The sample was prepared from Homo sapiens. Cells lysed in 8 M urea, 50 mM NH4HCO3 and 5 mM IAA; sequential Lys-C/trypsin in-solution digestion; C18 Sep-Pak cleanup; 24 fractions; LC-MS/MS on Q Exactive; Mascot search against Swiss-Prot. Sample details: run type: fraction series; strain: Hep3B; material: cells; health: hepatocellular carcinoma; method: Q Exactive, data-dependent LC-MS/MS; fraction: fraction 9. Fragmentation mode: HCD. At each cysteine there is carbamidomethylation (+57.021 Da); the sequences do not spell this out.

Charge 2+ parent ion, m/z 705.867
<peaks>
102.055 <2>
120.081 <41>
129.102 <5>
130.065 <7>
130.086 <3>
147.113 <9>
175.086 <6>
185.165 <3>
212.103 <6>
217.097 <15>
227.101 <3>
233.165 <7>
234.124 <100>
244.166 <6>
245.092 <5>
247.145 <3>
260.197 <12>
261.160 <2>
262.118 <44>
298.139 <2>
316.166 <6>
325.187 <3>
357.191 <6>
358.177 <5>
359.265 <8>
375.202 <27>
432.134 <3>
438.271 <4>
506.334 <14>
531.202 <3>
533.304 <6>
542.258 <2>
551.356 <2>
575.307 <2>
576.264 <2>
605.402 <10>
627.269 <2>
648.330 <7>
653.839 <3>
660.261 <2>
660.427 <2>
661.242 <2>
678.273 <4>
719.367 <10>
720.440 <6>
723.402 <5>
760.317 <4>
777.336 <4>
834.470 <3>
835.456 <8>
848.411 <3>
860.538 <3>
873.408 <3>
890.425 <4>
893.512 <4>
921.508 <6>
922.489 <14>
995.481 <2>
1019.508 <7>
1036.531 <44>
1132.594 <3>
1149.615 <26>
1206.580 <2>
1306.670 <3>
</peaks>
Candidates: {"NFLNSN(deam)DVFVLK": "high"}
Modified residues: deamidation on N6; Formula: C65H99N15O20; Bonds covered: 9 of 11; Protein match: Villin-1 (VIL1, P09327); Measured neutral mass: 1409.719 Da; Order not fixed by the main ion series: N1-F2, N6-D7
Annotated peaks:
ion	m/z
Imm-F	120.081
y1-H2O	129.102
y1-NH3	130.086
y1	147.113
int. FL-CO	233.165
a2	234.124
b2-NH3	245.092
int. VF	247.145
y2	260.197
int. FL	261.160
b2	262.118
b3-H2O	357.191
b3-NH3	358.177
y3	359.265
b3	375.202
int. NSN(deam)D	432.134
y4	506.334
y10^2+	575.307
y5	605.402
y7	835.456
y8	922.489
y9-NH3	1019.508
y9	1036.531
y10-NH3	1132.594
y10	1149.615